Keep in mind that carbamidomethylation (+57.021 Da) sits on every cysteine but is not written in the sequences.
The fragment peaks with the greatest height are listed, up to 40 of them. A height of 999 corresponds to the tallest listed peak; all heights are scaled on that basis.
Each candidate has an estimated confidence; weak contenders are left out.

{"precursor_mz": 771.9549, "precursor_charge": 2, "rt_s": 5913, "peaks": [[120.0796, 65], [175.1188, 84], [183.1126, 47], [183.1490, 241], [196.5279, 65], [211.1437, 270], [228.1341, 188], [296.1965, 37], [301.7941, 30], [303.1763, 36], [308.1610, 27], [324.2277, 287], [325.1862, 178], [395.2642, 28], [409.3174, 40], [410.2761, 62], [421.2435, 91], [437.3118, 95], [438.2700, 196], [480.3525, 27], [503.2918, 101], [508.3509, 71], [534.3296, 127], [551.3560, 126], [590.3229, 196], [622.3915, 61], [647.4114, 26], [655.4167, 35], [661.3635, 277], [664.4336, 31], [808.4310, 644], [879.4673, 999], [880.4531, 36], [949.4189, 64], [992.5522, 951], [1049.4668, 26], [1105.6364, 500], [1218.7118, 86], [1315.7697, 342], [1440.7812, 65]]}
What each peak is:
m/z 175.1188: y1
m/z 303.1763: y2
m/z 503.2918: y4
m/z 590.3229: y5
m/z 661.3635: y6
m/z 808.4310: y7
m/z 879.4673: y8
m/z 992.5522: y9
m/z 1105.6364: y10
m/z 1218.7118: y11
m/z 1315.7697: y12
m/z 228.1341: b2
m/z 325.1862: b3
m/z 438.2700: b4
m/z 551.3560: b5
m/z 664.4336: b6
m/z 308.1610: b3-NH3
m/z 421.2435: b4-NH3
m/z 534.3296: b5-NH3
m/z 647.4114: b6-NH3
m/z 410.2761: a4
m/z 183.1490: internal PL-CO
m/z 211.1437: internal PL
m/z 324.2277: internal PLL
m/z 437.3118: internal PLLL
m/z 508.3509: internal PLLLA
m/z 655.4167: internal PLLLAF
m/z 120.0796: imm. F
Possible sequences:
1. INPLLLAFASSLQR [confident, 98%]
Elemental formula: C71H119N19O19
Mass error: +1.5 ppm
Explained intensity: 92%
Cleavages seen: 11 of 13
Source protein: Uncharacterized protein (SMACR_04934, A0A8S8ZIV3)
Position in protein: 374-387
Measured neutral mass: 1541.895 Da
Residues whose order the peaks leave open: I1-N2, S11-L12

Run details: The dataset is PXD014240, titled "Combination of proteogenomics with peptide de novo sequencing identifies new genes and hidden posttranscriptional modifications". Organism(s): Sordaria macrospora. Conditions of this sample: strain: R19027 (wild type); genotype: wild type; genome: PRJNA391581; material: mycelium; time: 7 days; medium: BMM liquid medium; method: trypsin digestion, pH 8. Protease for the digest: trypsin.